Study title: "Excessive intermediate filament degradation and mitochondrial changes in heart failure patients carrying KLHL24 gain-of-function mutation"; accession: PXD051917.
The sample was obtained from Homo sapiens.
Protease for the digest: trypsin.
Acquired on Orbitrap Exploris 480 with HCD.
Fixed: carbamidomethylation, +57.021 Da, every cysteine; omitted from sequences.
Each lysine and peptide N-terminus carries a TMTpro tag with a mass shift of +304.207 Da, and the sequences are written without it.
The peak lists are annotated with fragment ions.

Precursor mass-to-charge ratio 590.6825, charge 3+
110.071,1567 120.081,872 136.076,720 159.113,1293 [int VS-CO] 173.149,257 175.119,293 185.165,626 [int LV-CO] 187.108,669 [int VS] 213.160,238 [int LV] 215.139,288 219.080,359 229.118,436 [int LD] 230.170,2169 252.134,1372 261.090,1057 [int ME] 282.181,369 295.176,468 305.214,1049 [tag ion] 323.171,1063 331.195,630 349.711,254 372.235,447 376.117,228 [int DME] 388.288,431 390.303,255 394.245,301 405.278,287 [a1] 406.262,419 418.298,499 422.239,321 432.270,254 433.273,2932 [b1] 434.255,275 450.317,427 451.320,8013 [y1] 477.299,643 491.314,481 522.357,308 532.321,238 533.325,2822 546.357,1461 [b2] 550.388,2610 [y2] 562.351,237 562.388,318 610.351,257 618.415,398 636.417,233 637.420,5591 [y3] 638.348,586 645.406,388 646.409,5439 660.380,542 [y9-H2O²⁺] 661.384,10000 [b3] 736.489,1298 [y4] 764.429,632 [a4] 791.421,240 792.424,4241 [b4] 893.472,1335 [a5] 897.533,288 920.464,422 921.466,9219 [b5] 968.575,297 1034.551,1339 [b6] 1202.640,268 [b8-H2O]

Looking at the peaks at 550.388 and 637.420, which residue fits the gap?
The step is 87.032; serine (S) has residue mass 87.032 and matches it.

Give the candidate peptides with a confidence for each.
QLDMELVSVK
Confidence: 0.99

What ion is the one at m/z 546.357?
m/z 546.357 corresponds to b2, i.e. the first 2 residues (QL), charge 1+.

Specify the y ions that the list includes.
y1, y2, y3 and y4.

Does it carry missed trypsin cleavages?
No missed cleavages.